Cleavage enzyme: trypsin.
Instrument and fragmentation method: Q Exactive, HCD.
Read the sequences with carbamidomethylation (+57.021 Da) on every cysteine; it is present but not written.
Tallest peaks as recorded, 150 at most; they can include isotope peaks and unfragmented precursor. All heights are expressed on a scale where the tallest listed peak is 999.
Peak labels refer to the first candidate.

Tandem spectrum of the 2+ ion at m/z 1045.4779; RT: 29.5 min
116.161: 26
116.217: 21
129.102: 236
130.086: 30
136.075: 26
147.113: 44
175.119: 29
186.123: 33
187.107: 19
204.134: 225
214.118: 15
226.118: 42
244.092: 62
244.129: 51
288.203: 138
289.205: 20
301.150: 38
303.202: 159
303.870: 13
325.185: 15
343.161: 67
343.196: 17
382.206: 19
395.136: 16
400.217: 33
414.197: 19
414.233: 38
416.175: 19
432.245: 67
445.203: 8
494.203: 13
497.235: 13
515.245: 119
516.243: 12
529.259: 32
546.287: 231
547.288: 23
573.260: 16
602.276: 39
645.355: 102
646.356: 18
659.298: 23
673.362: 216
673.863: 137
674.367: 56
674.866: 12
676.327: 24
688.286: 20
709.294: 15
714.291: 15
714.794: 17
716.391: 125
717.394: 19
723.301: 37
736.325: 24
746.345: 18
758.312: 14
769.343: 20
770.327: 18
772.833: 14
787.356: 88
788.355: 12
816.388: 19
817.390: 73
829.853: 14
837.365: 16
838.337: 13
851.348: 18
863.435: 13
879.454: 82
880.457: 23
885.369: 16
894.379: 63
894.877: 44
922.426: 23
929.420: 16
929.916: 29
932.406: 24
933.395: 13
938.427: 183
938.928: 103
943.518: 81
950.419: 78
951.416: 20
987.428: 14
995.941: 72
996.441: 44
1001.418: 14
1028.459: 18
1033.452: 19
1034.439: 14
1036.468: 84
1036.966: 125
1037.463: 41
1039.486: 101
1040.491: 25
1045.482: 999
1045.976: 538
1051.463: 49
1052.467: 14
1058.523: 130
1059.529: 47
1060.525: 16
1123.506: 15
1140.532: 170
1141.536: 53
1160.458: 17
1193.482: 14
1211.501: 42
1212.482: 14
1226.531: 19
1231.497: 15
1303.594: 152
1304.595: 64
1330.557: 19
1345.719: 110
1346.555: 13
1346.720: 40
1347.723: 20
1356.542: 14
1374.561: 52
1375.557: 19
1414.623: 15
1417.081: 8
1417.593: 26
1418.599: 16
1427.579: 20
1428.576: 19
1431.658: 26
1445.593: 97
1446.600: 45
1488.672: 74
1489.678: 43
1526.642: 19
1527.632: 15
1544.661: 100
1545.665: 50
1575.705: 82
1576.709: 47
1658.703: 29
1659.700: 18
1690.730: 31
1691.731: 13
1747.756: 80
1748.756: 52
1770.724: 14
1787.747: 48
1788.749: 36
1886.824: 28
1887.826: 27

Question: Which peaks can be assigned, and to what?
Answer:
  147.113 y_1
  204.134 y_2
  303.202 y_3
  432.245 y_4
  546.287 y_5
  645.355 y_6
  716.391 y_7
  879.454 y_8
  1039.486 y_9
  1140.532 y_10
  1303.594 y_11
  1431.658 y_12
  1488.672 y_13
  1575.705 y_14
  1690.730 y_15
  1747.756 y_16
  938.427 y_17²⁺
  995.941 y_18²⁺
  343.196 b_3
  400.217 b_4
  515.245 b_5
  602.276 b_6
  659.298 b_7
  787.356 b_8
  950.419 b_9
  1051.463 b_10
  1211.501 b_11
  1374.561 b_12
  1445.593 b_13
  723.301 b_13²⁺
  1544.661 b_14
  772.833 b_14²⁺
  1658.703 b_15
  829.853 b_15²⁺
  1787.747 b_16
  894.379 b_16²⁺
  1886.824 b_17
  129.102 y_1-H2O
  130.086 y_1-NH3
  186.123 y_2-H2O
  414.233 y_4-H2O
  529.259 y_5-NH3
  1123.506 y_10-NH3
  1414.623 y_12-NH3
  736.325 y_13-NH3²⁺
  837.365 y_15-NH3²⁺
  929.420 y_17-H2O²⁺
  929.916 y_17-NH3²⁺
  987.428 y_18-NH3²⁺
  325.185 b_3-H2O
  382.206 b_4-H2O
  497.235 b_5-H2O
  769.343 b_8-H2O
  770.327 b_8-NH3
  932.406 b_9-H2O
  933.395 b_9-NH3
  1033.452 b_10-H2O
  1034.439 b_10-NH3
  1193.482 b_11-H2O
  1356.542 b_12-H2O
  1427.579 b_13-H2O
  714.291 b_13-H2O²⁺
  714.794 b_13-NH3²⁺
  1526.642 b_14-H2O
  1770.724 b_16-NH3
  885.369 b_16-H2O²⁺
  187.107 a_2
  922.426 a_9
  1417.593 a_13
  1036.468 parent-H2O²⁺
  1036.966 parent-NH3²⁺
  1045.482 parent²⁺
  214.118 int. VN
  244.092 int. NE
  244.129 int. DK
  301.150 int. DKG
  343.161 int. VNE
  395.136 int. CYA
  414.197 int. AVNE
  416.175 int. DKGD
  494.203 int. CYAV
  136.075 imm. Y
  516.243 b_5+i
  547.288 y_5+i
  646.356 y_6+i
  717.394 y_7+i
  788.355 b_8+i
  880.457 y_8+i
  894.877 b_16²⁺+i
  938.928 y_17²⁺+i
  951.416 b_9+i
  996.441 y_18²⁺+i
  1037.463 parent-NH3²⁺+i
  1040.491 y_9+i
  1045.976 parent²⁺+i
  1052.467 b_10+i
  1141.536 y_10+i
  1304.595 y_11+i
  1375.557 b_12+i
  1418.599 a_13+i
  1428.576 b_13-H2O+i
  1446.600 b_13+i
  1489.678 y_13+i
  1545.665 b_14+i
  1576.709 y_14+i
  1659.700 b_15+i
  1691.731 y_15+i
  1748.756 y_16+i
  1788.749 b_16+i
  1887.826 b_17+i

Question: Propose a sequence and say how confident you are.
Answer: VDKGDSGQYTCYAVNEVGK (99%)

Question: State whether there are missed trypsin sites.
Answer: After K3; 1 in total.